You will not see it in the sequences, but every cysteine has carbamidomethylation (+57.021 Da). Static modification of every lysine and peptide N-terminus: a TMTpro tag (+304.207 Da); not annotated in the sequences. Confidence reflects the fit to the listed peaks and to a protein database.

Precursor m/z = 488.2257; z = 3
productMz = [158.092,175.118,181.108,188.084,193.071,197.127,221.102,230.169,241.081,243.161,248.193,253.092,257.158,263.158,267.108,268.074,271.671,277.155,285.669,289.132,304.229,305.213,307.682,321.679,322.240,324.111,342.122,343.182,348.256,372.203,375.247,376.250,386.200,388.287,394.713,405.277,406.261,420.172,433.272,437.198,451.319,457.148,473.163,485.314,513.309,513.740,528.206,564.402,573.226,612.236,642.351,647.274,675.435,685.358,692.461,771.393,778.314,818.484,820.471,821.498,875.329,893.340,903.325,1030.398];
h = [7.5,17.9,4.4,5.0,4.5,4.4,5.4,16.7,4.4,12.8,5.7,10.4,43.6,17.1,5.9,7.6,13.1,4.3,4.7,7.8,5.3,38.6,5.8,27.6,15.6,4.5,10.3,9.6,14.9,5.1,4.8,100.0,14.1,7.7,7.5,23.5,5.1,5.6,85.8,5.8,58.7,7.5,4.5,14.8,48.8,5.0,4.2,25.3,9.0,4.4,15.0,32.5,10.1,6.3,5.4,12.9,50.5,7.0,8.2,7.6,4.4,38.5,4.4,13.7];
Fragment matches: 175.118 [y1 +R]; 437.198 [y3 +MM]; 647.274 [y5 +GH[+15.9949]]; 778.314 [y6 +M]; 893.340 [y7 +D]; 1030.398 [y8 +H]; 433.272 [b1 +Q]; 285.669 [b2²⁺ +H]; 685.358 [b3 +D]; 343.182 [b3²⁺]; 513.740 [b6²⁺ +MGH[+15.9949]]; 158.092 [y1-NH3]; 289.132 [y2-NH3]; 420.172 [y3-NH3]; 573.226 [y4-NH3]; 875.329 [y7-H2O]; 277.155 [b2-NH3²⁺]; 405.277 [a1]; 342.122 [internal MGH[+15.9949]]; 457.148 [internal DMGH[+15.9949]]; 473.163 [internal MGH[+15.9949]M]; 305.213 [intact tag]
Proposed sequence: QHDMGH[+15.9949]MMR
How sure: 0.70
Alternatives: QHDM[+15.9949]GHMMR (0.20); QHDMGHM[+15.9949]MR (0.10)
Localization is not certain.
Protein's organism: Homo sapiens; Observed mass: 1461.655 Da
Probable second peptide in the scan: AHEEQLK (3+), giving 451.319 [y1]; 513.309 [b2]; 564.402 [y2]; 642.351 [b3]; 692.461 [y3]; 771.393 [b4]; 821.498 [y4]

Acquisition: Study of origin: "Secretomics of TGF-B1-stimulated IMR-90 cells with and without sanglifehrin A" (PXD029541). Sample origin: Homo sapiens. Sample conditions: strain: IMR-90; material: lung fibroblast culture supernatant (secretome); method: TMT multiplexed, Orbitrap Fusion Lumos; extract: tryptic peptides. Digestion of the proteins employed trypsin.